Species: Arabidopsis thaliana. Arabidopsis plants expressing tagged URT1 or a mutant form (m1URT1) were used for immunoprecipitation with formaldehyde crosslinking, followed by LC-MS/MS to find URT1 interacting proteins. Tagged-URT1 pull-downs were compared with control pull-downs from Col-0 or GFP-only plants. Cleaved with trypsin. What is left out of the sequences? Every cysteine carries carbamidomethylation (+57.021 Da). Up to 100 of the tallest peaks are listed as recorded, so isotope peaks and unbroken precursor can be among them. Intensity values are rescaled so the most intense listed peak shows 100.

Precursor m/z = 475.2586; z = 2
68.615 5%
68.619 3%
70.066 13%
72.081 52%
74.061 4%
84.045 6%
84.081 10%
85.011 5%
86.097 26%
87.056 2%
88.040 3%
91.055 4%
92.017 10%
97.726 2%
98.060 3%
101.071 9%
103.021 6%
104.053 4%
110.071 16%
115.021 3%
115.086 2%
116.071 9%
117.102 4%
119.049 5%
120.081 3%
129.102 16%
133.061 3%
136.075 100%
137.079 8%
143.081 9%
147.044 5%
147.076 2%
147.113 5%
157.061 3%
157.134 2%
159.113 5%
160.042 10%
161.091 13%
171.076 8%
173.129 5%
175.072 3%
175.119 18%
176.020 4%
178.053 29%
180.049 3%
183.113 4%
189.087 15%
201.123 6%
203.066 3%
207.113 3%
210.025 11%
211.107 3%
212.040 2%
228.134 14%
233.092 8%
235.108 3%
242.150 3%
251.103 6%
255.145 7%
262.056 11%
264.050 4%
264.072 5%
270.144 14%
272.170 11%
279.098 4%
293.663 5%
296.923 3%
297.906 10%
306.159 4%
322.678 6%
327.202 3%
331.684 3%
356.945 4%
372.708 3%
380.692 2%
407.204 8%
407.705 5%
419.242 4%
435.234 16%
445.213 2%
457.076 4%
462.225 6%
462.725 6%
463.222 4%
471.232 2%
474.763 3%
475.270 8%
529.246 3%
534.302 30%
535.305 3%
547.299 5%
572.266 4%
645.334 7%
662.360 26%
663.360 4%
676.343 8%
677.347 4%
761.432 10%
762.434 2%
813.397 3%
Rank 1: STVQVYPR
Assignment confidence: high, 99%
Modified residues: none
Chemical formula: C42H68N12O13
Precursor error: -0.2 ppm
Share of listed intensity explained: 51%
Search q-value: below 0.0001
Observed mass: 948.503 Da
Residues whose order the peaks leave open: S1-T2
Identified fragments: y1 at 175.119, y2 at 272.170, y3 at 435.234, y4 at 534.302, y5 at 662.360, y5++ at 331.684, y6 at 761.432, b2 at 189.087, y2-NH3 at 255.145, y5-NH3 at 645.334, y6-NH3++ at 372.708, b2-H2O at 171.076, b3-H2O at 270.144, a2 at 161.091, int(TV-CO) at 173.129, int(TV-H2O) at 183.113, int(TV) at 201.123, int(VQ) at 228.134, int(VQV) at 327.202, imm P at 70.066, imm V at 72.081, imm T at 74.061, imm Q-NH3 at 84.045, imm Q at 101.071, imm Y at 136.075, imm Y 13C at 137.079, y4 13C at 535.305, y5 13C at 663.360, y6 13C at 762.434